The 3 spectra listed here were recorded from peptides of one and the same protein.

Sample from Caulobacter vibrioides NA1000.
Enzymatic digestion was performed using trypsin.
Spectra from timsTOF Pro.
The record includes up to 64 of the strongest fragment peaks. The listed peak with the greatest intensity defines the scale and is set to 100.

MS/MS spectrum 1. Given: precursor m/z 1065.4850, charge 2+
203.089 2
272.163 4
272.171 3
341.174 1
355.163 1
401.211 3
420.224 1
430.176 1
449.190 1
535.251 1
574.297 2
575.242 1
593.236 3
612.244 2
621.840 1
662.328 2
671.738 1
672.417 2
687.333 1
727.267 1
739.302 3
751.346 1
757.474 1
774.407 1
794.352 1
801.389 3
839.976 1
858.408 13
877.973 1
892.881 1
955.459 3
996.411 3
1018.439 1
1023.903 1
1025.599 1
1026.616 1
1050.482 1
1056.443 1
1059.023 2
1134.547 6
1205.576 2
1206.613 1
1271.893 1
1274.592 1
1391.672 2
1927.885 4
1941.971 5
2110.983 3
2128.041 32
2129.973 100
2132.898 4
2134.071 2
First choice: MASTGYQWAYLGNNTAEPR
Est. probability: 99%
Interpreted peaks: y2 = 272.171, y3 = 401.211, y6 = 687.333, y7 = 801.389, y8 = 858.408, y10 = 1134.547, y11 = 1205.576, y12 = 1391.672, y17 = 1927.885, b7 = 739.302, b9 = 996.411, y13-H2O^2 = 751.346, y17-H2O^2 = 955.459, b5-H2O = 430.176, b6-H2O = 593.236

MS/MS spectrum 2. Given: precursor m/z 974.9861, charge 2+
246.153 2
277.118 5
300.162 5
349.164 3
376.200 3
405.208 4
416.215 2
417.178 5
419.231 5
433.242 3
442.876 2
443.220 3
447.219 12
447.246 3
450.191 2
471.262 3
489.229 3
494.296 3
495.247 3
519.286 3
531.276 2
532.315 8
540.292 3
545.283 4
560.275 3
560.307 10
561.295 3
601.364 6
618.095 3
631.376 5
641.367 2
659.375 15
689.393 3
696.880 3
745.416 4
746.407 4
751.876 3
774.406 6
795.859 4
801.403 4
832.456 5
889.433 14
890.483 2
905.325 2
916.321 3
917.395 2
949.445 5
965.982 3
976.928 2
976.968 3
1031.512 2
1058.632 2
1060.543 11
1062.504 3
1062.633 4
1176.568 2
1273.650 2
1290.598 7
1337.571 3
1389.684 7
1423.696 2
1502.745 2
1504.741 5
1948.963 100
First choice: FEAVLVDDPMSGSLLEAR
Est. probability: 99%
Interpreted peaks: y2 = 246.153, y5 = 601.364, y7 = 745.416, y8 = 832.456, y10 = 1060.543, y12 = 1290.598, y13 = 1389.684, y14 = 1502.745, y14^2 = 751.876, y15^2 = 801.403, b2 = 277.118, b4 = 447.219, b5 = 560.307, b6 = 659.375, b7 = 774.406, b8 = 889.433, y4-NH3 = 471.262, b6-H2O = 641.367, a4 = 419.231, a5 = 532.315, a6 = 631.376, a7 = 746.407, p-H2O^2 = 965.982, p = 1948.963

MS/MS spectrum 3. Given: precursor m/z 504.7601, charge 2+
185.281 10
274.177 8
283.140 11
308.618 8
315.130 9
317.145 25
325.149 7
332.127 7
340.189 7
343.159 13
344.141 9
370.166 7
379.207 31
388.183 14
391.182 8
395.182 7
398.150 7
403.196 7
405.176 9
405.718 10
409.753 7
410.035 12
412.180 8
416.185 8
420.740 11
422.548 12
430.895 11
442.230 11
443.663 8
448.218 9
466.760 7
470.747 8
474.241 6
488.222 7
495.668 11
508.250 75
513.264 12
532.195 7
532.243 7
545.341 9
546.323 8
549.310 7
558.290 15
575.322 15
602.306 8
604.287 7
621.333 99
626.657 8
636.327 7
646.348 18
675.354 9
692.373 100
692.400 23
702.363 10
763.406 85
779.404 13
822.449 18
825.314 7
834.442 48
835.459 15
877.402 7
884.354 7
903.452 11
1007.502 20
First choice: SSAAALEGFR
Est. probability: 99%
Interpreted peaks: y3 = 379.207, y4 = 508.250, y5 = 621.333, y6 = 692.373, y7 = 763.406, y8 = 834.442, b4 = 317.145, b5 = 388.183

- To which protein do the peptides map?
  Lipoprotein (CCNA_02146, A0A0H3CB94).

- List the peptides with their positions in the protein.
  MASTGYQWAYLGNNTAEPR (25-43), FEAVLVDDPMSGSLLEAR (90-107), SSAAALEGFR (110-119).

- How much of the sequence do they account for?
  31%, that is 47 of 154 residues.